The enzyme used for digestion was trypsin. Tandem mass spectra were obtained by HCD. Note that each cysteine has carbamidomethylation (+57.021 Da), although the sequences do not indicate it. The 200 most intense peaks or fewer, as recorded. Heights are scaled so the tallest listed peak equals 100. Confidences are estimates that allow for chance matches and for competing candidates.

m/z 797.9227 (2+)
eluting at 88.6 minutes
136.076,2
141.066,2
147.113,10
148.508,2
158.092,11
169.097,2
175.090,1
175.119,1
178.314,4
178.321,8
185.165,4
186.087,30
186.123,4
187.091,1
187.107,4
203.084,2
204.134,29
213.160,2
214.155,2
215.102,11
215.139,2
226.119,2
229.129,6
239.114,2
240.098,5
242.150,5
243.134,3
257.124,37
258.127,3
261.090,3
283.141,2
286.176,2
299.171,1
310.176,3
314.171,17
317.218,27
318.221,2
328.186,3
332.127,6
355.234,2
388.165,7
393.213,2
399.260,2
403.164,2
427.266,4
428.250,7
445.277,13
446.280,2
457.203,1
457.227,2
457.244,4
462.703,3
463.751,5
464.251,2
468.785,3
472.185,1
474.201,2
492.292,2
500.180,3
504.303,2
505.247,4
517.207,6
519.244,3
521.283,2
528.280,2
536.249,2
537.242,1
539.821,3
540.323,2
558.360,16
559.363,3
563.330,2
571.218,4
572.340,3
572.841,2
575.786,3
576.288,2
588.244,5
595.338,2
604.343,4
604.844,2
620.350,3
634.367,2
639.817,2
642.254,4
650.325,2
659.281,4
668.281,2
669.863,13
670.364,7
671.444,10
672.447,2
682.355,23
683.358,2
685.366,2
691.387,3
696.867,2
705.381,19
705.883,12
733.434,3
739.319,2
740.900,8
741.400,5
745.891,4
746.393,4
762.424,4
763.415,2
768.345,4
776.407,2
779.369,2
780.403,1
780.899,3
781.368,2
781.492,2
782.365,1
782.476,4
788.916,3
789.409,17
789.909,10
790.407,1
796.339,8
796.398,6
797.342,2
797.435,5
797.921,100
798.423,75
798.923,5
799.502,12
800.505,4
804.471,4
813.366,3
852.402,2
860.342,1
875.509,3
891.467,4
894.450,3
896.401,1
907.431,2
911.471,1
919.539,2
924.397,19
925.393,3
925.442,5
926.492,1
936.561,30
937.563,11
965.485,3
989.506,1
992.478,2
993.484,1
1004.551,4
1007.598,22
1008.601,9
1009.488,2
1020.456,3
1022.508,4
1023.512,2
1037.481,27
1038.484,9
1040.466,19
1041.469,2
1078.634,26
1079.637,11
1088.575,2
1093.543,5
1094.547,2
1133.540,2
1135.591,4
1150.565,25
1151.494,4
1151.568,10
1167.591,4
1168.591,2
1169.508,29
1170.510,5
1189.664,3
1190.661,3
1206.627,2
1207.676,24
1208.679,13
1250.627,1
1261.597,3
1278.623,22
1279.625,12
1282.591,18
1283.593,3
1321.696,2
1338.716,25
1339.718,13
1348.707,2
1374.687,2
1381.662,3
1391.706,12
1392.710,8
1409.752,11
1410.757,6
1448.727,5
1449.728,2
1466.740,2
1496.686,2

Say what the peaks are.
147.113: y1
204.134: y2
317.218: y3
445.277: y4
558.360: y5
671.444: y6
936.561: y8
468.785: y8^2
1007.598: y9
504.303: y9^2
1078.634: y10
539.821: y10^2
1207.676: y11
604.343: y11^2
1338.716: y12
669.863: y12^2
1409.752: y13
705.381: y13^2
740.900: y14^2
186.087: b2
257.124: b3
388.165: b4
517.207: b5
588.244: b6
659.281: b7
924.397: b9
462.703: b9^2
1037.481: b10
519.244: b10^2
1150.565: b11
575.786: b11^2
1278.623: b12
639.817: b12^2
1391.706: b13
1448.727: b14
186.123: y2-18
187.107: y2-17
427.266: y4-18
428.250: y4-17
782.476: y7-17
919.539: y8-17
1189.664: y11-18
595.338: y11-18^2
1321.696: y12-17
696.867: y13-17^2
239.114: b3-18
240.098: b3-17
500.180: b5-17
571.218: b6-17
642.254: b7-17
1020.456: b10-17
1133.540: b11-17
1261.597: b12-17
1374.687: b13-17
158.092: a2
229.129: a3
896.401: a9
1009.488: a10
1250.627: a12
788.916: precursor-18^2
789.409: precursor-17^2
797.921: precursor^2
175.090: int. AM-28
203.084: int. AM
214.155: int. QI-28
242.150: int. QI
261.090: int. ME
299.171: int. QLG
332.127: int. AME
355.234: int. QIL
403.164: int. AAME
492.292: int. HQIL
187.091: b2 13C
258.127: b3 13C
318.221: y3 13C
446.280: y4 13C
540.323: y10^2 13C
559.363: y5 13C
576.288: b11^2 13C
604.844: y11^2 13C
670.364: y12^2 13C
672.447: y6 13C
705.883: y13^2 13C
741.400: y14^2 13C
789.909: precursor-17^2 13C
790.407: precursor-17^2 13C2
798.423: precursor^2 13C
798.923: precursor^2 13C2
925.393: b9 13C
937.563: y8 13C
1008.601: y9 13C
1038.484: b10 13C
1079.637: y10 13C
1151.568: b11 13C
1190.661: y11-18 13C
1208.679: y11 13C
1279.625: b12 13C
1339.718: y12 13C
1392.710: b13 13C
1410.757: y13 13C
1449.728: b14 13C

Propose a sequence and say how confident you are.
1. NAAMEAAHQILQLGK - 99%
Probable co-eluting peptide: VDVLEDENPGAFYK, 2+, precursor 798.38. Ions: b2 215.102, y2 310.176, b3 314.171, y3 457.244, y4 528.280, y6 682.355, y7 796.398, y8 925.442, y9 1040.466, y10 1169.508, y11 1282.591, y12 1381.662, y13 1496.686